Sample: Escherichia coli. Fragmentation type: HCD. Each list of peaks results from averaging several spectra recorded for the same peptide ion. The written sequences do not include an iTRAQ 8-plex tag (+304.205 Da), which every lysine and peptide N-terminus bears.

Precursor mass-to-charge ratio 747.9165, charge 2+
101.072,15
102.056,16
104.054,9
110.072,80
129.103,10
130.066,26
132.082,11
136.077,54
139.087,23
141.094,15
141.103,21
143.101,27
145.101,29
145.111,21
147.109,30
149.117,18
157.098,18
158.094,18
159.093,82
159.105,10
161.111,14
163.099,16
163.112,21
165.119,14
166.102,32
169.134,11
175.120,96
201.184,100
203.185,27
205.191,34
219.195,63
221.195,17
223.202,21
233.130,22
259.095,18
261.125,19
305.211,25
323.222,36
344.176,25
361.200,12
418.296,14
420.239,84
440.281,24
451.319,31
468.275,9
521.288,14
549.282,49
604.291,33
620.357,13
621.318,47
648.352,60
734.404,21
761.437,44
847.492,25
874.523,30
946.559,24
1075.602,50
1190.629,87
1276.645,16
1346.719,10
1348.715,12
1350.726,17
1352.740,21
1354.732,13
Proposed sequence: DEVILPYWR (high, 99%)
Calculated mass: 1493.8185 Da
Protein: Adenylosuccinate lyase (purB, P0AB89)
Position in protein: 140-148
Organism: Escherichia coli
Fragment assignments: 175.12 y1 | 420.24 b1 | 159.09 W immonium | 648.35 b3 | 136.08 Y immonium | 1075.60 y8 | 549.28 b2 | 621.32 y4 | 761.44 b4 | 604.29 y4-NH3 | 874.52 b5 | 344.18 y2-NH3 | 847.49 y6 | 305.21 cleaved tag | 946.56 y7 | 233.13 int. PY-CO | 734.40 y5 | 261.13 int. PY | 158.09 y1-NH3 | 102.06 E immonium | 521.29 a2 | 620.36 a3 | 361.20 y2